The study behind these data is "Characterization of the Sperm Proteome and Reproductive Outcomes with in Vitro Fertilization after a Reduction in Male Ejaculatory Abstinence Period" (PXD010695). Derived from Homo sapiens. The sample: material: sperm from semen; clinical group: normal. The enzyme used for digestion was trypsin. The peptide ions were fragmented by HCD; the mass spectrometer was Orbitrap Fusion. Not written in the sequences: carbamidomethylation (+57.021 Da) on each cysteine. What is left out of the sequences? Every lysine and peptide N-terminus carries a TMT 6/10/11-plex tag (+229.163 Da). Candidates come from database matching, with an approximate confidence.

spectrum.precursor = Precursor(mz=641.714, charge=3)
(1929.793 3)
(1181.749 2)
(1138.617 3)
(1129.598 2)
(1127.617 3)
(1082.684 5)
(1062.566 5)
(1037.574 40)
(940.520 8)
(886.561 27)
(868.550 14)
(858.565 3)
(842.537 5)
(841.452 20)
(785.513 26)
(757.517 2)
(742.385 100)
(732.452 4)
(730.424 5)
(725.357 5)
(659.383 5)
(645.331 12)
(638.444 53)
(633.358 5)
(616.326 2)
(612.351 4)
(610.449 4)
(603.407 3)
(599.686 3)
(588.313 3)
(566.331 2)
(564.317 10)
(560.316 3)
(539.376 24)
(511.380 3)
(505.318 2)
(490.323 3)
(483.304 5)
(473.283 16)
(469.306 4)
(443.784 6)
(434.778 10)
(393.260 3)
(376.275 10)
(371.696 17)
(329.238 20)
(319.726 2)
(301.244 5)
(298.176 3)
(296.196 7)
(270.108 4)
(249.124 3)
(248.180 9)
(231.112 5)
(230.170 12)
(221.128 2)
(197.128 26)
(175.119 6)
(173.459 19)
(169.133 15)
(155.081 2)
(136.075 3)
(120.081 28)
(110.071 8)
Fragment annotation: 175.119 -> y1, 473.283 -> y4, 588.313 -> y5, 645.331 -> y6, 742.385 -> y7, 371.696 -> y7++, 841.452 -> y8, 940.520 -> y9, 1037.574 -> y10, 1138.617 -> y11, 329.238 -> b1, 539.376 -> b3, 638.444 -> b4, 785.513 -> b5, 886.561 -> b6, 1082.684 -> b8, 1181.749 -> b9, 725.357 -> y7-NH3, 868.550 -> b6-H2O, 301.244 -> a1, 511.380 -> a3, 610.449 -> a4, 757.517 -> a5, 858.565 -> a6, 155.081 -> PG internal, 169.133 -> PV-CO internal, 197.128 -> PV internal, 221.128 -> FT-CO internal, 231.112 -> FT-H2O internal, 249.124 -> FT internal, 270.108 -> PGD internal, 296.196 -> PVV internal, 298.176 -> TPV internal, 120.081 -> immonium F, 230.170 -> cleaved tag
Likeliest peptide: VPIVFTPVVPGDVQAR
ID confidence: 99%
Other candidates: none
Modifications: only the fixed ones | Molecular formula: C87[13C]4H148N21[15N]O23 | Calculated mass: 1922.1192 Da | Bond coverage: 12 of 15 | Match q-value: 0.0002 | Precursor neutral mass: 1922.120 Da | Residues the ladder does not order: P2-I3, V13-A15